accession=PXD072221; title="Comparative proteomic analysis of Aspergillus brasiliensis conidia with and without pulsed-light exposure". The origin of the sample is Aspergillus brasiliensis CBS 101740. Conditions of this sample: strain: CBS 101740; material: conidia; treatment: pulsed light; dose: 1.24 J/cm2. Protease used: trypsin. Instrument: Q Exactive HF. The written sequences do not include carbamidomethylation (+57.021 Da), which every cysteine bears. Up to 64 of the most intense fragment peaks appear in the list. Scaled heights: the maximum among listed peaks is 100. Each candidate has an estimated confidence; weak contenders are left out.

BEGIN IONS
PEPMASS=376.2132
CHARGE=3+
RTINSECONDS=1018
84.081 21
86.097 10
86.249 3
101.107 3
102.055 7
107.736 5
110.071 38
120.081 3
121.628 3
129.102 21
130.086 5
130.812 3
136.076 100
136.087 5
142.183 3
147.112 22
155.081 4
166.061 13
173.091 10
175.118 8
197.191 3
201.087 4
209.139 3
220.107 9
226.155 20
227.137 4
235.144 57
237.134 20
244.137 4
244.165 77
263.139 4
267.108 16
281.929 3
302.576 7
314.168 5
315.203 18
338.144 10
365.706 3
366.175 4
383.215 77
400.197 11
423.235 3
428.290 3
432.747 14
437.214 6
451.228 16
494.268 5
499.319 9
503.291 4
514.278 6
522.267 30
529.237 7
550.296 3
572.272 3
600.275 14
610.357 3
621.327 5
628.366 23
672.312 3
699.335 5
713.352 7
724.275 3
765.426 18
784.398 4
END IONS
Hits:
  VYVHEAIAPK - 99%
Modified residues: none | Chemical formula: C53H83N13O14 | Calculated monoisotopic mass: 1125.6182 Da | Share of listed intensity explained: 81% | Bond coverage: 9 of 9 | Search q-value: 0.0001 | Protein match: aldehyde dehydrogenase (NAD(+)) (ASPBRDRAFT_33923, A0A1L9U790) | Protein positions: 300-309 | Species: Aspergillus brasiliensis | Observed mass: 1125.618 Da | Order taken from the database: none
Peak annotations: y1+ at 147.112, y2+ at 244.165, y3+ at 315.203, y4+ at 428.290, y5+ at 499.319, y6+ at 628.366, y7+ at 765.426, y7++ at 383.215, y8++ at 432.747, y9++ at 514.278, b2+ at 263.139, b6+ at 699.335, y1-H2O+ at 129.102, y1-NH3+ at 130.086, y2-H2O+ at 226.155, y2-NH3+ at 227.137, y6-H2O+ at 610.357, a2+ at 235.144, internal EA-CO at 173.091, internal EA at 201.087, internal VH-CO at 209.139, internal VH at 237.134, internal HE at 267.108, internal EAI at 314.168, internal HEA at 338.144, internal VHE at 366.175, internal YVH at 400.197, internal VHEA at 437.214, internal HEAI at 451.228, internal YVHE at 529.237, imm K-NH3 at 84.081, imm L/I at 86.097, imm K at 101.107, imm E at 102.055, imm H at 110.071, imm Y at 136.076